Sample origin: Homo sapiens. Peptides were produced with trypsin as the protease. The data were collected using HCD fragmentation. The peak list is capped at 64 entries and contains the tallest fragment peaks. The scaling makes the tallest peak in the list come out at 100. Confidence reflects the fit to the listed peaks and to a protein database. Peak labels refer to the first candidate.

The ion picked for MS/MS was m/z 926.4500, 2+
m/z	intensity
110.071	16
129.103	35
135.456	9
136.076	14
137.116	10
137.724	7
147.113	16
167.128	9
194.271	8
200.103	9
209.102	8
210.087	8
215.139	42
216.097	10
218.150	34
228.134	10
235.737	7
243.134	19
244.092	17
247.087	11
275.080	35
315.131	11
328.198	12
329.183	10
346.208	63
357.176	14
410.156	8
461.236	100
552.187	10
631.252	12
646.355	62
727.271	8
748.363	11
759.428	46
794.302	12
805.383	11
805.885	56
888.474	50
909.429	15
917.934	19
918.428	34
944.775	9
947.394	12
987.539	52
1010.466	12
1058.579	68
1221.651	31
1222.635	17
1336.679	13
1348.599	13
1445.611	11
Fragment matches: y1+ +K 147.113 | y2+ +A 218.150 | y3+ +Q 346.208 | y4+ +N[Deamidated] 461.236 | y6+ +GK 646.355 | y7+ +L 759.428 | y8+ +E 888.474 | y9+ +V 987.539 | y10+ +A 1058.579 | y11+ +Y 1221.651 | y13++ +C[Carbamidomethyl]N 748.363 | y14++ +N 805.383 | b2+ +LE 243.134 | b3+ +N 357.176 | b5+ +C[Carbamidomethyl]N 631.252 | b6+ +Y 794.302 | y1-H2O+ 129.103 | y3-H2O+ 328.198 | b8-NH3+ 947.394 | a2+ 215.139 | a3+ 329.183 | p-NH3++ 917.934 | int. QA 200.103 | int. EN-CO 216.097 | int. EN 244.092 | int. NC[Carbamidomethyl]-CO 247.087 | int. NC[Carbamidomethyl] 275.080 | int. N[Deamidated]QA 315.131 | int. NC[Carbamidomethyl]NY 552.187 | immonium Y 136.076 | p-NH3++ M+1 918.428
Rank 1: LENC[Carbamidomethyl]NYAVELGKN[Deamidated]QAK (prob. 0.98)
PTMs: carbamidomethylation on C4 and deamidation on N13
Formula: C78H126N22O28S
Backbone bonds with an ion: 12 of 15
Organism: Homo sapiens
Precursor neutral mass: 1850.885 Da
Order not fixed by the main ion series: L1-E2, C4-N5, G11-K12